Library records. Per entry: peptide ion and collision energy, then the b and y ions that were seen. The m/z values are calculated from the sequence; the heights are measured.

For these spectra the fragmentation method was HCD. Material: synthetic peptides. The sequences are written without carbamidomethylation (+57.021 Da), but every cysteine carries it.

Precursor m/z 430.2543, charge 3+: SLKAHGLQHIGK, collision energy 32
147.113 = 32 "y1"; 201.123 = 25 "b2"; 204.134 = 100 "y2"; 227.642 = 6 "y4++"
269.161 = 13 "b5++"; 297.672 = 9 "b6++"; 317.218 = 40 "y3"; 329.218 = 2 "b3"
348.214 = 2 "y6++"; 354.214 = 3 "b7++"; 376.724 = 8 "y7++"; 400.255 = 9 "b4"
418.243 = 6 "b8++"; 445.254 = 63 "y8++"; 454.277 = 25 "y4"; 480.772 = 36 "y9++"
486.772 = 31 "b9++"; 537.314 = 9 "b5"; 543.314 = 5 "b10++"; 544.820 = 70 "y10++"
571.825 = 4 "b11++"; 582.336 = 13 "y5"; 594.336 = 8 "b6"; 601.362 = 8 "y11++"
695.420 = 6 "y6"; 707.420 = 7 "b7"; 752.441 = 33 "y7"; 835.478 = 12 "b8"
889.500 = 8 "y8"; 960.537 = 7 "y9"; 972.537 = 4 "b9"

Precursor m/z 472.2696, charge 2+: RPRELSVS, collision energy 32
106.050 = 22 "y1"; 205.118 = 26 "y2"; 254.161 = 13 "b2"; 270.156 = 64 "b4++"
326.698 = 20 "b5++"; 370.214 = 100 "b6++"; 410.262 = 9 "b3"; 419.748 = 86 "b7++"
690.378 = 17 "y6"; 739.421 = 9 "b6"; 787.431 = 92 "y7"

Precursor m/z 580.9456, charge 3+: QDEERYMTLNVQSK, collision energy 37
147.113 = 52 "y1"; 234.145 = 100 "y2"; 244.093 = 5 "b2"; 362.203 = 57 "y3"
461.272 = 50 "y4"; 527.219 = 3 "b8++"; 575.315 = 90 "y5"; 620.329 = 9 "y10++"
658.279 = 7 "b5"; 684.851 = 9 "y11++"; 688.399 = 48 "y6"; 749.372 = 10 "y12++"
789.446 = 36 "y7"; 806.885 = 14 "y13++"; 821.342 = 7 "b6"; 920.487 = 5 "y8"
952.383 = 5 "b7"; 1379.626 = 5 "b11"

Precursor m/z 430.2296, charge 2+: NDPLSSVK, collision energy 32
147.113 = 12 "y1"; 230.077 = 24 "b2"; 246.181 = 7 "y2"; 315.695 = 50 "y6++"
327.130 = 2 "b3"; 333.213 = 11 "y3"; 373.208 = 1 "y7++"; 420.245 = 46 "y4"
533.329 = 39 "y5"; 630.382 = 100 "y6"; 745.409 = 6 "y7"

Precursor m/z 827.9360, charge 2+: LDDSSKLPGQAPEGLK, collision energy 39
147.113 = 29 "y1"; 229.118 = 24 "b2"; 260.197 = 7 "y2"; 317.218 = 36 "y3"
344.145 = 27 "b3"; 431.177 = 7 "b4"; 446.261 = 10 "y4"; 448.745 = 1 "y9++"
518.209 = 5 "b5"; 543.314 = 100 "y5"; 614.351 = 24 "y6"; 646.304 = 9 "b6"
759.388 = 13 "b7"; 799.431 = 13 "y8"; 896.484 = 54 "y9"; 1009.568 = 6 "y10"
1112.558 = 1 "b11"

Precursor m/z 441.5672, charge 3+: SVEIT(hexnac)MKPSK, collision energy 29
147.113 = 9 "y1"; 187.108 = 100 "b2"; 234.145 = 3 "y2"; 316.150 = 64 "b3"
331.198 = 51 "y3"; 429.234 = 9 "b4"; 459.293 = 19 "y4"; 590.333 = 21 "y5"

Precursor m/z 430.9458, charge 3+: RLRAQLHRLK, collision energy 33
147.113 = 57 "y1"; 213.650 = 31 "b3++"; 249.169 = 14 "b4++"; 260.197 = 14 "y2"
270.192 = 17 "b2"; 277.182 = 14 "y4++"; 313.198 = 14 "b5++"; 333.724 = 17 "y5++"
369.740 = 11 "b6++"; 416.298 = 23 "y3"; 438.270 = 86 "b7++"; 497.331 = 46 "b4"
511.323 = 17 "y8++"; 553.357 = 100 "y4"; 567.865 = 40 "y9++"; 572.862 = 17 "b9++"
666.441 = 43 "y5"; 794.500 = 17 "y6"; 865.537 = 14 "y7"

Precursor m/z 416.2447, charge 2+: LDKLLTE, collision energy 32
148.060 = 100 "y1"; 229.118 = 17 "b2"; 249.108 = 75 "y2"; 357.213 = 66 "b3"
362.192 = 7 "y3"; 470.297 = 86 "b4"; 475.276 = 3 "y4"; 583.381 = 16 "b5"
603.371 = 35 "y5"; 684.429 = 5 "b6"; 718.398 = 53 "y6"

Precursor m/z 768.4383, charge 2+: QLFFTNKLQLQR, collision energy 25
175.119 = 27 "y1"; 242.150 = 46 "b2"; 303.178 = 13 "y2"; 389.218 = 43 "b3"
416.262 = 18 "y3"; 500.799 = 10 "y8++"; 536.287 = 8 "b4"; 544.320 = 33 "y4"
574.333 = 19 "y9++"; 647.867 = 100 "y10++"; 657.404 = 44 "y5"; 704.409 = 24 "y11++"
785.499 = 20 "y6"; 879.472 = 5 "b7"; 899.542 = 33 "y7"; 992.556 = 10 "b8"
1000.590 = 55 "y8"; 1120.615 = 9 "b9"; 1147.658 = 64 "y9"; 1233.699 = 6 "b10"
1294.727 = 59 "y10"; 1361.758 = 6 "b11"

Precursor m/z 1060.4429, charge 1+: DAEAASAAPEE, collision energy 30
374.156 = 100 "y3"; 387.151 = 26 "b4"; 445.193 = 33 "y4"; 458.188 = 30 "b5"
545.220 = 19 "b6"; 616.257 = 29 "b7"; 687.294 = 15 "b8"

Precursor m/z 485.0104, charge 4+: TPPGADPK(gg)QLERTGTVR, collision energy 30
175.119 = 4 "y1"; 199.108 = 17 "b2"; 274.187 = 1 "y2"; 345.206 = 3 "y6++"
409.728 = 6 "y7++"; 424.219 = 2 "b5"; 432.257 = 2 "y4"; 466.270 = 17 "y8++"
466.932 = 100 "y11+++"; 505.274 = 1 "y12+++"; 530.299 = 42 "y9++"; 533.304 = 2 "y5"
539.246 = 13 "b6"; 547.960 = 1 "y14+++"; 580.311 = 72 "y15+++"; 612.662 = 7 "y16+++"
651.368 = 7 "y10++"; 699.894 = 45 "y11++"; 757.408 = 6 "y12++"; 792.926 = 5 "y13++"
821.437 = 17 "y14++"; 869.963 = 2 "y15++"

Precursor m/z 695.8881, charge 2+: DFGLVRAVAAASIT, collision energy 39
120.066 = 22 "y1"; 233.150 = 39 "y2"; 263.103 = 61 "b2"; 320.124 = 78 "b3"
380.211 = 12 "b7++"; 429.745 = 10 "b8++"; 433.208 = 24 "b4"; 465.264 = 20 "b9++"
500.782 = 8 "b10++"; 532.277 = 8 "b5"; 688.378 = 29 "b6"; 759.415 = 35 "b7"
858.483 = 53 "b8"; 859.500 = 22 "y9"; 929.520 = 98 "b9"; 958.568 = 10 "y10"
1000.557 = 100 "b10"; 1071.595 = 59 "b11"; 1158.627 = 88 "b12"

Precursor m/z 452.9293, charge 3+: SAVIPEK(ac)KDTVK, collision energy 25
147.113 = 2 "y1"; 159.076 = 16 "b2"; 258.145 = 8 "b3"; 347.229 = 2 "y3"
371.229 = 1 "b4"; 380.732 = 2 "y6++"; 493.779 = 100 "y8++"; 550.322 = 30 "y9++"
599.856 = 28 "y10++"; 635.374 = 4 "y11++"; 760.456 = 2 "y6"; 889.499 = 1 "y7"
986.552 = 17 "y8"

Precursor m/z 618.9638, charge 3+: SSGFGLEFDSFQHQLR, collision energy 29
175.071 = 25 "b2"; 175.119 = 7 "y1"; 232.093 = 22 "b3"; 288.203 = 6 "y2"
416.262 = 10 "y3"; 458.243 = 10 "y7++"; 515.757 = 9 "y8++"; 553.320 = 24 "y4"
589.291 = 36 "y9++"; 653.812 = 20 "y10++"; 681.379 = 18 "y5"; 710.354 = 25 "y11++"
738.865 = 100 "y12++"; 812.399 = 26 "y13++"; 840.910 = 52 "y14++"; 915.480 = 20 "y7"
1030.506 = 22 "y8"; 1177.575 = 24 "y9"